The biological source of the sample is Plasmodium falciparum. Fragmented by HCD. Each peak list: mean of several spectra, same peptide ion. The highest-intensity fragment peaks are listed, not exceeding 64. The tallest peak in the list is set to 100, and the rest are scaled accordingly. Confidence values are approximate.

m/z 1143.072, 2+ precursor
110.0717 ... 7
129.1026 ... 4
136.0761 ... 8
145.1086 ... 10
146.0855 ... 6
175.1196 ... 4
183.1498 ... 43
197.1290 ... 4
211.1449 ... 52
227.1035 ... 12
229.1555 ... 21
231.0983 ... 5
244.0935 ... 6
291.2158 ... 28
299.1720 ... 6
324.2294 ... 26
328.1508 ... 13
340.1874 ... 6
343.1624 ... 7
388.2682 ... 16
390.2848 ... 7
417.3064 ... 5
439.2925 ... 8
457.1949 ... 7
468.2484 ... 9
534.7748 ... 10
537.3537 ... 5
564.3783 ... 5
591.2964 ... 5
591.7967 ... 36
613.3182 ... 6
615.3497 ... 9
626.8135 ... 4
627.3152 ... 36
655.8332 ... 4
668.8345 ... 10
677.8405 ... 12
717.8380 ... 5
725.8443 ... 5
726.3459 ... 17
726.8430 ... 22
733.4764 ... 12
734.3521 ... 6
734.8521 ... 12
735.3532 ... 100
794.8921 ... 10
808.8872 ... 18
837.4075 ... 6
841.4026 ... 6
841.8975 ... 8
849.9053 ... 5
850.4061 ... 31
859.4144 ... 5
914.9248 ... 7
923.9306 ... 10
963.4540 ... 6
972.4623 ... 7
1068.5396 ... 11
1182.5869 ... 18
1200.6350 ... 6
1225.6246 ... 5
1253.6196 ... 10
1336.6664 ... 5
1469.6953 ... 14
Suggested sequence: [+144.1021]-K[+144.1021]FGGTC[+57.0215]ENATDFTEPILP
Match confidence: confident
Competing matches: none found
Explained intensity: 62%
Bond coverage: 12 of 17
Order taken from the database: G3-E7, L17-P18
Peak assignments:
145.1086 intact tag
211.1449 y2-18
227.1035 internal-EP
229.1555 y2
231.0983 internal-TE
244.0935 internal-EN
324.2294 y3-18
328.1508 internal-TEP
340.1874 internal-EPI
417.3064 b1
439.2925 y4
564.3783 b2
627.3152 b9^2+
668.8345 b10-18^2+
677.8405 b10^2+
726.3459 b11-18^2+
726.8430 b11-17^2+
735.3532 b11^2+
808.8872 b12^2+
850.4061 b13-18^2+
859.4144 b13^2+
914.9248 b14-18^2+
923.9306 b14^2+
963.4540 b15-18^2+
972.4623 b15^2+
1068.5396 b7
1182.5869 b8
1225.6246 a9
1253.6196 b9
1336.6664 b10-18
1469.6953 b11